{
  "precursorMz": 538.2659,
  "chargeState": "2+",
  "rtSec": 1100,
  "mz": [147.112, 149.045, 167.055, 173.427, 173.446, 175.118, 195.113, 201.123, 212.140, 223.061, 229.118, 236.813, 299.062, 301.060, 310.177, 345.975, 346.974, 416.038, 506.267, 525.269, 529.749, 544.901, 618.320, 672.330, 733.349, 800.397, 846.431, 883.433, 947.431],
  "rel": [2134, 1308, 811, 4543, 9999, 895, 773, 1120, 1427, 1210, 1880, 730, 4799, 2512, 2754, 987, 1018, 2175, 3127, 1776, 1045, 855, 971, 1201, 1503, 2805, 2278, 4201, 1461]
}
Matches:
1) KM[Oxidation]GAFSQYK: 99%
Chemical formula: C48H74N12O14S
Theoretical neutral mass: 1074.5168 Da
Mass error: +0.4 ppm
Bond coverage: 6 of 8
From protein: Aldehyde-alcohol dehydrogenase (adhE1, Q184F6)
Position in protein: 763-771
Taxon: Clostridioides difficile
Order not fixed by the main ion series: G3-A4, S6-Q7
Fragment ions: 147.112: y1, 310.177: y2, 525.269: y4, 672.330: y5, 800.397: y7, 947.431: y8, 883.433: y8-CH4SO, 212.140: b2-CH4SO, 506.267: prec-CH4SO^2, 529.749: prec-NH3^2

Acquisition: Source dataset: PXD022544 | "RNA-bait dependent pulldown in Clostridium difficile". Taxonomy: Clostridioides difficile 630. The sample: strain: 630; material: cell lysate; extract: RNA-bait pull-down eluate (streptavidin beads). Protein cleavage by trypsin. Spectra were recorded on Orbitrap Fusion using HCD fragmentation.